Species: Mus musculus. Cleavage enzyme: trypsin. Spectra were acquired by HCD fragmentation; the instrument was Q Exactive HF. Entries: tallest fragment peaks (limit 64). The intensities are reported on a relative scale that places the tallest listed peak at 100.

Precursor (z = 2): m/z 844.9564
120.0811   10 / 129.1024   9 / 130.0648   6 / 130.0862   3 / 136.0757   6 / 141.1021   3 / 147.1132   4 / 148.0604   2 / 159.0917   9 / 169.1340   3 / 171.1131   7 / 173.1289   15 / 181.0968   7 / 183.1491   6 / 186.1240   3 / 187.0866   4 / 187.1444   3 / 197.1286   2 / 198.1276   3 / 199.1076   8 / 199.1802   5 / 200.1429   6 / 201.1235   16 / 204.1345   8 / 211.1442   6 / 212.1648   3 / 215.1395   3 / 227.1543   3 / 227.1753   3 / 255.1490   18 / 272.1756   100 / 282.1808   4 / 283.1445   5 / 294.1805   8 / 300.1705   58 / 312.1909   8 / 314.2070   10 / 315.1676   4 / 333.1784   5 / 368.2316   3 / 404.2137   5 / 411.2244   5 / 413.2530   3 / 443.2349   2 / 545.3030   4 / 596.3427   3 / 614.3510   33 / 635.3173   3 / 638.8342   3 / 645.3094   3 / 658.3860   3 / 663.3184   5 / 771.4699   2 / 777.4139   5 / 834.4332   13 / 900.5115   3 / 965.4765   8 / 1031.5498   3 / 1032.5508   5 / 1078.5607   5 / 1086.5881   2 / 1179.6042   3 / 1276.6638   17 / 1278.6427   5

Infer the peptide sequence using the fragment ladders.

Precursor (2+) at m/z 844.9564: neutral mass 1687.898 Da.

From a start of water plus a proton (19.018), the y ions read from the C-terminal end:
y1 147.1132: +128.0954 = K
y2 204.1345: +57.0213 = G
y3 333.1784: +129.0439 = E
y4 404.2137: +71.0353 = A
y6 614.3510: +210.1373 = a gap that fits L/I + P (order open)
y7 777.4139: +163.0629 = Y
y8 834.4332: +57.0193 = G
y9 965.4765: +131.0433 = M
y10 1078.5607: +113.0842 = L/I
y11 1179.6042: +101.0435 = T
y12 1276.6638: +97.0596 = P
Beyond the last y ion, up to the whole peptide (MH+): 412.24 = a gap, not read here

b series, N-terminal end first, starting from the mass of a proton (1.007):
b2 300.1705: +299.1632 = a gap that fits L/I + W (order open)
b3 413.2530: +113.0825 = L/I

So far the sequence reads (299.1632 Da)LPTLMGY(210.1373 Da)AEGK, with masses in place of the unread parts. I and L are not distinguished.

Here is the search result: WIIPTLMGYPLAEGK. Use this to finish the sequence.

299.1632 Da is WI, whose residues add up to 299.163.
210.1373 Da is PL, whose residues add up to 210.137.
Its calculated mass is 1687.901 Da, and the precursor gives 1687.898.

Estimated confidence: confident, 99%
Fragment annotation:
ion	m/z
y1-18	129.1024
y1-17	130.0862
imm(Y)	136.0757
y1	147.1132
imm(W)	159.0917
int. PT-28	171.1131
int. PT-18	181.0968
int. IP-28	183.1491
y2-18	186.1240
int. TL-28	187.1444
int. TL-18	197.1286
int. PT	199.1076
int. II-28	199.1802
y2	204.1345
int. IP	211.1442
int. TL	215.1395
int. II	227.1753
a2	272.1756
int. PLA	282.1808
int. IPT-18	294.1805
b2	300.1705
int. IPT	312.1909
y3-18	315.1676
y3	333.1784
y4	404.2137
int. PLAE	411.2244
b3	413.2530
int. PTLM	443.2349
y6-18	596.3427
y6	614.3510
y12(2+)	638.8342
int. PTLMGY	663.3184
y7	777.4139
y8	834.4332
y9	965.4765
y10	1078.5607
y11	1179.6042
y12	1276.6638